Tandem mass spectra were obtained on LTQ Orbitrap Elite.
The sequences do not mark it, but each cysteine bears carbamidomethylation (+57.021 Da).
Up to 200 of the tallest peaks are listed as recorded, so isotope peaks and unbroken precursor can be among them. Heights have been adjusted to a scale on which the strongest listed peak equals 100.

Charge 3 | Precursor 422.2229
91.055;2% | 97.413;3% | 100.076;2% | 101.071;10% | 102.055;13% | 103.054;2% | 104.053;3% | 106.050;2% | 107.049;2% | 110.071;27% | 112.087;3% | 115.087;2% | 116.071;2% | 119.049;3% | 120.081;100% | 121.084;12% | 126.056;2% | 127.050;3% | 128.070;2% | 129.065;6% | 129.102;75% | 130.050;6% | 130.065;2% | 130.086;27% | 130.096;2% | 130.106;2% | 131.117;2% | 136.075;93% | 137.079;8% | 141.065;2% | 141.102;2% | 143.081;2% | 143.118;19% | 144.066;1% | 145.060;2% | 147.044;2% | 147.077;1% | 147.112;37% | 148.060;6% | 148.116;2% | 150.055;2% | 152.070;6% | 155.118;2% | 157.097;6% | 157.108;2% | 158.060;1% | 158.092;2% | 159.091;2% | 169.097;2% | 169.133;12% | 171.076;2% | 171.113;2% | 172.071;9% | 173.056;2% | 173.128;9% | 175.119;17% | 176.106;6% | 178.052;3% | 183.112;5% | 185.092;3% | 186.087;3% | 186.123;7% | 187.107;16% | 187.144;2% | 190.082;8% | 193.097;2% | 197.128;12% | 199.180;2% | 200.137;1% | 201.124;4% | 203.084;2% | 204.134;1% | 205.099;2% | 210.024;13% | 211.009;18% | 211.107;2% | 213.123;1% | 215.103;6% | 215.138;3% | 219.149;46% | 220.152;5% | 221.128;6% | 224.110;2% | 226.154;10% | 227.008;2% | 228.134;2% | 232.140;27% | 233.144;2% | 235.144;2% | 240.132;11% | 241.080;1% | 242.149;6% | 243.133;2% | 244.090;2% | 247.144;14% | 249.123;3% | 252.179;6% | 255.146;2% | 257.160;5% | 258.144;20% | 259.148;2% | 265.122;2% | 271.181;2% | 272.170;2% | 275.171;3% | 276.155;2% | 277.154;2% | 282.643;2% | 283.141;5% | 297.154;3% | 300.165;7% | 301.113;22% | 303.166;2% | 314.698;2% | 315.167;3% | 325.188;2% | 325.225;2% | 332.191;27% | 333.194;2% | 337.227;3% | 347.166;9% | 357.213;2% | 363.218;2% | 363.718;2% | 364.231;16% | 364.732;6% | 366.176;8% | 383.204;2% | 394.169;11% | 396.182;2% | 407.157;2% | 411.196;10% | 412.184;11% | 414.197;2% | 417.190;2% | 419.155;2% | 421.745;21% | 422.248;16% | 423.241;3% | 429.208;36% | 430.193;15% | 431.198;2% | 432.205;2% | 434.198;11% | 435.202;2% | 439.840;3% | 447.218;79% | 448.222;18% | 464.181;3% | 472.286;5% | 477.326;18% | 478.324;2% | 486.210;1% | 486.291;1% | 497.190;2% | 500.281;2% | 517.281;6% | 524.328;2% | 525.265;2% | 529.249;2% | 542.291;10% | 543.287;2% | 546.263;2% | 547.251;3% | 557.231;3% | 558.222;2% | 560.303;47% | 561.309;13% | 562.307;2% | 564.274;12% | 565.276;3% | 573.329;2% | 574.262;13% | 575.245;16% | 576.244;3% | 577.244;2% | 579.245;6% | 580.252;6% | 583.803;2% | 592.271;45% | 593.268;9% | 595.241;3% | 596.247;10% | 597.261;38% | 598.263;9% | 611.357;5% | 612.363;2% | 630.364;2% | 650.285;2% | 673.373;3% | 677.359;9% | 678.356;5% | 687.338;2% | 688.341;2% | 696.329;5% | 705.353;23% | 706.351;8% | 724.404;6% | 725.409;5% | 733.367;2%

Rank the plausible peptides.
KGNEYIIN[+0.9840]GQK [high, 99%]

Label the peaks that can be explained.
Imm-Y = 136.075, y4+ = 447.218, y1-H2O+ = 129.102, y5+ = 560.303, b5+ = 592.271, y1+ = 147.112, b4+ = 429.208, y1-NH3+ = 130.086, y3+ = 332.191, b6+ = 705.353, internal GNE = 301.113, y2-NH3+ = 258.144, y4+ isotope = 448.222, b5-NH3+ = 575.245, y4-NH3+ = 430.193, b5-H2O+ = 574.262, Imm-E = 102.055, y5+ isotope = 561.309, a5+ = 564.274, b4-NH3+ = 412.184, b4-H2O+ = 411.196, Imm-Q = 101.071, internal GN = 172.071, a6+ = 677.359, b5+ isotope = 593.268, b6+ isotope = 706.351, Imm-Y isotope = 137.079, b2+ = 186.123, b3+ = 300.165, b3-NH3+ = 283.141, a6+ isotope = 678.356, y2-H2O+ = 257.160, b5-NH3+ isotope = 576.244, y2+ = 275.171, internal GQ = 186.087, a5+ isotope = 565.276, internal GNEY = 464.181, y3-NH3+ = 315.167, b6-H2O+ = 687.338, internal N[+0.9840]G = 173.056, b2-NH3+ = 169.097, y1+ isotope = 148.116, internal NE = 244.090, a3+ = 272.170, b5-NH3+ 2nd isotope = 577.244, y2-NH3+ isotope = 259.148, internal IN[+0.9840]GQ = 414.197, internal GQ-CO = 158.092, y5+ 2nd isotope = 562.307, y4-NH3+ isotope = 431.198, internal NEY = 407.157, y3+ isotope = 333.194, y4++ = 224.110, internal YI = 277.154, internal N[+0.9840]G-CO = 145.060

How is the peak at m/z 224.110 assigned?
m/z 224.110, ion y4++, the last 4 residues (NGQK), charge 2+.